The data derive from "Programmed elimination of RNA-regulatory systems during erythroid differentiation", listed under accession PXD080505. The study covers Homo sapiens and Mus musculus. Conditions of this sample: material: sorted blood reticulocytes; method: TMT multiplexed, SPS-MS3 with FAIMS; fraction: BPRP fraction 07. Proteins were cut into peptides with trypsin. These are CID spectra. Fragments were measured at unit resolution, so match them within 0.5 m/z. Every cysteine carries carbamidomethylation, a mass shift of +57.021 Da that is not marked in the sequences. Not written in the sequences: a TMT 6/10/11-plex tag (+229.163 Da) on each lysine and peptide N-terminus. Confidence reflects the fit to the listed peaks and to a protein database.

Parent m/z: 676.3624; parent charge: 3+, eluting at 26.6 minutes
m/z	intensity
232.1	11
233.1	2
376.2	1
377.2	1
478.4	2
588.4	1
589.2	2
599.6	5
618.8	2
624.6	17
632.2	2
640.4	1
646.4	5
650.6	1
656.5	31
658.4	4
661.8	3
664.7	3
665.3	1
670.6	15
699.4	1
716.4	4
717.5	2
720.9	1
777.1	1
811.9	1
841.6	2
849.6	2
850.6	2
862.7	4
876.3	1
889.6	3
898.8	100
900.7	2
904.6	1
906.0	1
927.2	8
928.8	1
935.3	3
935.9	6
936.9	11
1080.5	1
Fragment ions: no ion series assigned
Sequences that fit: not identified
Neutral mass: 2026.065 Da